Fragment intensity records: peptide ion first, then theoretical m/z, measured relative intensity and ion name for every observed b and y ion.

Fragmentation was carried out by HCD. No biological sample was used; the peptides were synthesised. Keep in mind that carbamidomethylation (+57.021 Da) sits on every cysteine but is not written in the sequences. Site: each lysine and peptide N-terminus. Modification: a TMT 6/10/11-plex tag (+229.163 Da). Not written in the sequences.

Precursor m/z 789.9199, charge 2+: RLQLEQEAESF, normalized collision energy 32
166.086|250 <y1>,253.118|270 <y2>,382.161|20 <y3>,386.271|60 <b1>,435.274|140 <b5++>,499.303|160 <b6++>,
563.825|699 <b7++>,599.343|519 <b8++>,627.414|70 <b3>,663.864|999 <b9++>,707.380|380 <b10++>,710.299|10 <y6>,
740.498|50 <b4>,869.541|140 <b5>,997.599|80 <b6>,1126.642|160 <b7>,1197.679|90 <b8>,1326.721|140 <b9>,
1413.754|20 <b10>

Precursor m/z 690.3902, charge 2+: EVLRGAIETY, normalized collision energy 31
182.081|210 <y1>,283.129|270 <y2>,359.213|190 <b1>,392.748|60 <b5++>,412.171|20 <y3>,428.266|100 <b6++>,
458.281|130 <b2>,484.808|160 <b7++>,549.329|999 <b8++>,571.365|120 <b3>,599.853|509 <b9++>,727.466|70 <b4>,
809.415|40 <y7>,855.525|50 <b6>,922.499|130 <y8>,968.609|80 <b7>,1021.568|310 <y9>,1097.652|200 <b8>,
1198.699|30 <b9>

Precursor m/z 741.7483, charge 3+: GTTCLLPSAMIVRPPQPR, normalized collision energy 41
175.119|270 <y1>,272.172|210 <y2>,287.192|120 <b1>,297.672|30 <y5++>,388.239|140 <b2>,481.798|40 <y8++>,
489.287|270 <b3>,497.283|80 <y4>,547.319|30 <y9++>,594.336|809 <y5>,649.318|999 <b4>,674.880|220 <y12++>,
731.422|50 <y13++>,762.402|829 <b5>,787.964|60 <y14++>,815.455|60 <b13++>,849.505|50 <y7>,867.979|50 <y15++>,
875.486|450 <b6>,918.503|40 <y16++>,1348.752|140 <y12>

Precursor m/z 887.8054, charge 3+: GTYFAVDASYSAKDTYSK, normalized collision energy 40
287.192|350 <b1>,376.276|939 <y1>,388.239|629 <b2>,463.308|480 <y2>,551.303|889 <b3>,600.355|120 <y6++>,
626.371|360 <y3>,679.390|110 <y8++>,698.371|999 <b4>,727.419|649 <y4>,769.408|929 <b5>,839.956|240 <y11++>,
842.446|360 <y5>,868.477|350 <b6>,910.485|70 <b13++>,967.999|200 <b14++>,982.522|110 <y14++>,983.504|909 <b7>,
1018.522|60 <b15++>,1054.541|240 <b8>,1141.573|180 <b9>,1143.570|60 <b17++>,1199.704|140 <y6>,1270.741|100 <y7>,
1304.636|60 <b10>,1357.773|80 <y8>,1520.836|60 <y9>

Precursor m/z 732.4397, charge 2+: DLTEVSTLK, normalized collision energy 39
345.197|999 <b1>,376.276|699 <y1>,458.281|320 <b2>,489.360|220 <y2>,559.329|250 <b3>,590.407|170 <y3>,
677.440|380 <y4>,688.371|619 <b4>,776.508|200 <y5>,787.440|280 <b5>,874.472|170 <b6>,905.551|110 <y6>,
975.520|110 <b7>,1006.598|120 <y7>,1088.604|40 <b8>,1119.682|90 <y8>